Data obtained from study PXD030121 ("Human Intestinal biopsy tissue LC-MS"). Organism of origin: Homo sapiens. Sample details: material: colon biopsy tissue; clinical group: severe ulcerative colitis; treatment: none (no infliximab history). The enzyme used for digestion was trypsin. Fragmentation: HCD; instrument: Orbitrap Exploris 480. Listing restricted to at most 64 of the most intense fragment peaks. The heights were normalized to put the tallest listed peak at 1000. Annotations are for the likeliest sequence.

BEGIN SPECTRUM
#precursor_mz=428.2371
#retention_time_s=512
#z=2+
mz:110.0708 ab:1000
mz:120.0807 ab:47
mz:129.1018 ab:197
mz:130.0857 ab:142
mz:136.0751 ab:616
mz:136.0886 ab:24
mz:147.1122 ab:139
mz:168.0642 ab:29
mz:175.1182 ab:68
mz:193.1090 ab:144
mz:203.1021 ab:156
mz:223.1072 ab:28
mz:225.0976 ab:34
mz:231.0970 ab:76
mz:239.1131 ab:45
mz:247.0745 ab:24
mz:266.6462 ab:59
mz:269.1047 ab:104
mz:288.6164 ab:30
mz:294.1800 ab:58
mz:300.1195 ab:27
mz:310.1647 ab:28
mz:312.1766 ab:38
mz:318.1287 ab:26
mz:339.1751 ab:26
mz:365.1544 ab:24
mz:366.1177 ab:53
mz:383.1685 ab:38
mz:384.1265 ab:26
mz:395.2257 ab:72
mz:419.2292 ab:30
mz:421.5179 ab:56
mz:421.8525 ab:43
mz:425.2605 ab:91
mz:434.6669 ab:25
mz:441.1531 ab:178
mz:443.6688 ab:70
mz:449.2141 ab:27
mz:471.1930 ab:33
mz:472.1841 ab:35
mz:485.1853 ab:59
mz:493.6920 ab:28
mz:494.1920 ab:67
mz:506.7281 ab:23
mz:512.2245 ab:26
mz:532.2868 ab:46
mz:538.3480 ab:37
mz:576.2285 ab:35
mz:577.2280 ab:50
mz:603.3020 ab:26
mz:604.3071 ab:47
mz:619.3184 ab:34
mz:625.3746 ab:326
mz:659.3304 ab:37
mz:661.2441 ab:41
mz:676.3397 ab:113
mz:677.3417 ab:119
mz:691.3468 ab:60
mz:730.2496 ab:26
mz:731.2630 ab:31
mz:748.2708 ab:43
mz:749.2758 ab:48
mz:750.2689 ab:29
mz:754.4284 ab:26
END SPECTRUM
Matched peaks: {"175.1182": "y1", "312.1766": "y2", "425.2605": "y3", "538.3480": "y4", "625.3746": "y5", "231.0970": "b2", "318.1287": "b3", "300.1195": "b3-18", "203.1021": "a2", "419.2292": "parent-18(2+)", "110.0708": "imm. H"}
Peptide call: TESIIHR, 99%
Formula: C36H62N12O12
Calculated mass: 854.4610 Da
Mass error: -1.6 ppm
Share of listed intensity explained: 35%
Bonds covered: 5 of 6
Protein: Pigment epithelium-derived factor (SERPINF1, P36955)
Position in protein: 100-106
Protein's organism: Homo sapiens
Neutral mass: 854.460 Da